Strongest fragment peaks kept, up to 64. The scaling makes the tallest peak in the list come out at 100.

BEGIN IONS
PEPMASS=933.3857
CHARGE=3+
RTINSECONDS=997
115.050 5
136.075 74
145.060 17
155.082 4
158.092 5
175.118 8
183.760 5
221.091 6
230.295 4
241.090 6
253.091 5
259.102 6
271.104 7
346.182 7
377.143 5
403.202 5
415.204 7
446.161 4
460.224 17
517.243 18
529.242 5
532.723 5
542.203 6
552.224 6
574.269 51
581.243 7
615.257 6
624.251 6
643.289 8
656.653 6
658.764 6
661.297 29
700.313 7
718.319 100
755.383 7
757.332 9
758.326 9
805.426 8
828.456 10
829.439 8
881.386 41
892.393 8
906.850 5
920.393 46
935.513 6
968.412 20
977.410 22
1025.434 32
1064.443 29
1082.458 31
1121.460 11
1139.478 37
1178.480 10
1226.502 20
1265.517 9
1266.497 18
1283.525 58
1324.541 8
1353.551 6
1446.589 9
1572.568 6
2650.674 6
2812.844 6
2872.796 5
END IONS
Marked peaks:
| m/z | ion |
|---|---|
| 115.050 | b2 |
| 136.075 | Y immonium |
| 145.060 | int GS |
| 158.092 | y1-NH3 |
| 175.118 | y1 |
| 221.091 | int GY |
| 241.090 | b4-H2O |
| 259.102 | b4 |
| 346.182 | y4 |
| 403.202 | y5 |
| 415.204 | b5 |
| 460.224 | y6 |
| 517.243 | y7 |
| 529.242 | b7 |
| 532.723 | b14++ |
| 552.224 | b15-H2O++ |
| 574.269 | y8 |
| 581.243 | b16-NH3++ |
| 624.251 | b17-H2O++ |
| 643.289 | b9 |
| 661.297 | y9 |
| 700.313 | b10 |
| 718.319 | y10 |
| 757.332 | b11 |
| 881.386 | y11 |
| 892.393 | a12 |
| 906.850 | b24-H2O++ |
| 920.393 | b12 |
| 968.412 | y12 |
| 977.410 | b13 |
| 1025.434 | y13 |
| 1064.443 | b14 |
| 1082.458 | y14 |
| 1121.460 | b15 |
| 1139.478 | y15 |
| 1178.480 | b16 |
| 1226.502 | y16 |
| 1265.517 | b17 |
| 1266.497 | y17-NH3 |
| 1283.525 | y17 |
| 1446.589 | y18 |
Top candidate: GGGSRGGGGGGYGSGGSSYGSGGGSYGSGGGGGGGR
Confidence in the match: high, 99%
Modifications: none; Matched intensity: 85%; Cleavages seen: 29 of 35; Organism: Homo sapiens

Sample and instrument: Sample species: Homo sapiens. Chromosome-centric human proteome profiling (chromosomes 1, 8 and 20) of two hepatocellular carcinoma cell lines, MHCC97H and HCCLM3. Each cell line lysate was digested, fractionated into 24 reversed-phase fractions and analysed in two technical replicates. Conditions of this sample: run type: fraction series; strain: MHCC97H; material: cells; health: hepatocellular carcinoma; method: Q Exactive, data-dependent LC-MS/MS. Method used for fragmentation: HCD.